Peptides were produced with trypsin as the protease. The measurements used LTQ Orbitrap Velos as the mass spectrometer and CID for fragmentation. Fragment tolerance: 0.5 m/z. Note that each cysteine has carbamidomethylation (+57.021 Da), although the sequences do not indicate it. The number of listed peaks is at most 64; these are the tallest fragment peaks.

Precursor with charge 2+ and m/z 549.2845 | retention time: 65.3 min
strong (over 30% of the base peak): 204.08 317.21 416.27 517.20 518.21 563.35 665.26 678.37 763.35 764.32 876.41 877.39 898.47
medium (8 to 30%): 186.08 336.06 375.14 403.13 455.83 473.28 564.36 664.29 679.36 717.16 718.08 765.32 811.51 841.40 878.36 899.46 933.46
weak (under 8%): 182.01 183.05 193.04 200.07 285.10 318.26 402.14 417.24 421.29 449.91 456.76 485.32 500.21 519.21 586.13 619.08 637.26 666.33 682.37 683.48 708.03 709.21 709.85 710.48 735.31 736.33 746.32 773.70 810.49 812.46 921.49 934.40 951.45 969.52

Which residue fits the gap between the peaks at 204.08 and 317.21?
Here the gap is 113.13, a match for leucine or isoleucine (L/I) with its residue mass of 113.08.

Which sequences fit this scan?
QAGYDFVIGK
Reliability: secure, 99%

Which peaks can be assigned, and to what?
678.37 -> y6, 563.35 -> y5, 517.20 -> b5-18, 898.47 -> y8, 764.32 -> b7-17, 763.35 -> b7-18, 317.21 -> y3, 876.41 -> b8-18, 204.08 -> y2, 665.26 -> b6-17, 416.27 -> y4, 664.29 -> b6-18, 679.36 -> y6 13C, 899.46 -> y8 13C, 564.36 -> y5 13C, 933.46 -> b9-18, 403.13 -> b4-17, 765.32 -> b7-17 13C, 841.40 -> y7, 186.08 -> y2-18, 182.01 -> b2-18, 449.91 -> y8^2+, 666.33 -> b6-17 13C, 402.14 -> b4-18, 417.24 -> y4 13C, 485.32 -> y9^2+, 421.29 -> y7^2+, 200.07 -> b2, 969.52 -> y9, 682.37 -> b6

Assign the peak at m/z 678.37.
Assignment for m/z 678.37: y6, i.e. the last 6 residues (DFVIGK), charge 1+.